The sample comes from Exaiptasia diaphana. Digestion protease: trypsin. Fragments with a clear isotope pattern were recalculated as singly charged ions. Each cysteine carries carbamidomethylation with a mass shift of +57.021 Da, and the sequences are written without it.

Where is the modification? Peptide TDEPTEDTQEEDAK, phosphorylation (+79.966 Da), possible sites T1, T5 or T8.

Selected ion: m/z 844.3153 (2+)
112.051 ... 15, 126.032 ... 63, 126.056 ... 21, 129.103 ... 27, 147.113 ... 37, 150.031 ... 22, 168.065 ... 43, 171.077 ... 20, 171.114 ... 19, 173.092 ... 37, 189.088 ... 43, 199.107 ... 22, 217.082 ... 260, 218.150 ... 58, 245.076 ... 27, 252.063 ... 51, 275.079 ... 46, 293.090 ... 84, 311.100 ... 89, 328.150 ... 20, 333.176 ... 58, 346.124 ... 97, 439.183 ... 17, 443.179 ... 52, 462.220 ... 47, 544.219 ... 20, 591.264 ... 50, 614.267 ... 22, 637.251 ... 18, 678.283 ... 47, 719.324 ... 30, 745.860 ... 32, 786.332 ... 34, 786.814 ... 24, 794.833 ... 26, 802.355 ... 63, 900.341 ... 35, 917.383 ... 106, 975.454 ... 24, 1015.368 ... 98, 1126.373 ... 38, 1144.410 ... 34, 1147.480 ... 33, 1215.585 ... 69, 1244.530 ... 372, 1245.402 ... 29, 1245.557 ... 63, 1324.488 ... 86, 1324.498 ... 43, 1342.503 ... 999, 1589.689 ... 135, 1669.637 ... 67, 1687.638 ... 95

site: T8 | peptide: TDEPTEDT(ph)QEEDAK. When tested against y(7) at 900.341, y(8) at 1015.368 and y(9) at 1144.410, the placement at T8 holds and the placement at T5 does not. b(2) at 217.082, y(8) at 1015.368 and y(11) at 1342.503 can be matched with the modification on T8, but not with it on T1.

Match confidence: 99%
Labelled peaks: y(1)-H2O 129.10; y(1) 147.11; internal-PT-CO 171.11; a(2) 189.09; internal-PT 199.11; b(2) 217.08; y(2) 218.15; internal-DE 245.08; internal-EPT 328.15; y(3) 333.18; b(3) 346.12; b(4) 443.18; y(4) 462.22; b(5) 544.22; y(5) 591.26; y(6) 719.32; y(7)-H3PO4 802.36; y(7) 900.34; y(8)-H3PO4 917.38; y(8) 1015.37; y(9) 1144.41; y(10)-H3PO4 1147.48; y(11)-H3PO4 1244.53; y(11)-H2O 1324.50; y(11) 1342.50